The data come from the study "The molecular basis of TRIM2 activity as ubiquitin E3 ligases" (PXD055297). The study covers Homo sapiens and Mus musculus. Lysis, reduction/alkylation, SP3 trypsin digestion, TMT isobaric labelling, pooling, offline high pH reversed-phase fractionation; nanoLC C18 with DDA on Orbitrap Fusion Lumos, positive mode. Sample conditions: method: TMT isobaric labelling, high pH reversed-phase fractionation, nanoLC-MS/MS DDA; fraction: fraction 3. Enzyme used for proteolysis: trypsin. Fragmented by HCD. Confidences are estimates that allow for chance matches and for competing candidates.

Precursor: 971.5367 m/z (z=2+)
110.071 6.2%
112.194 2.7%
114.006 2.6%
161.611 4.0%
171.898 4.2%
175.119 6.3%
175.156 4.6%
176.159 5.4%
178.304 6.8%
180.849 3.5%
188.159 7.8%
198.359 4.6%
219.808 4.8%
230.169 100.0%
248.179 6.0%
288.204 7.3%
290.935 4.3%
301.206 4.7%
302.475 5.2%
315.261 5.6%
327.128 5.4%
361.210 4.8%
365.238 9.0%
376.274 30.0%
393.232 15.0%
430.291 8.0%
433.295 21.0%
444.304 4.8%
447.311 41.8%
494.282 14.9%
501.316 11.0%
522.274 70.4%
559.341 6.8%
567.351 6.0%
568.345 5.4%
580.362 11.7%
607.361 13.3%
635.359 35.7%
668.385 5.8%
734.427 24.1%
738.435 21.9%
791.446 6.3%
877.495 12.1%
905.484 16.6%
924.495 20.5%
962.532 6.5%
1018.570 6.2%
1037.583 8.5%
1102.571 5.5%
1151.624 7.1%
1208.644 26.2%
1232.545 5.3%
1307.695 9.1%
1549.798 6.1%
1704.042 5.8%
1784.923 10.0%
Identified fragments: {"230.169": "whole tag", "365.238": "a1", "376.274": "y1", "393.232": "b1", "433.295": "y2", "494.282": "a2", "522.274": "b2", "580.362": "y3", "607.361": "a3", "635.359": "b3", "734.427": "b4", "738.435": "y5", "791.446": "b5", "877.495": "a6", "905.484": "b6", "924.495": "y7", "962.532": "p-H2O 2+", "1018.570": "b7", "1037.583": "y8", "1151.624": "y9", "1208.644": "y10"}
Candidate: [TMT6plex]-YEIVGNLGEGTFGK[TMT6plex]
ID confidence: confident
Calculated monoisotopic mass: 1941.0613 Da; Explained intensity: 67%; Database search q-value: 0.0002; Precursor neutral mass: 1941.059 Da; Residues whose order the peaks leave open: G8-E9, G10-T11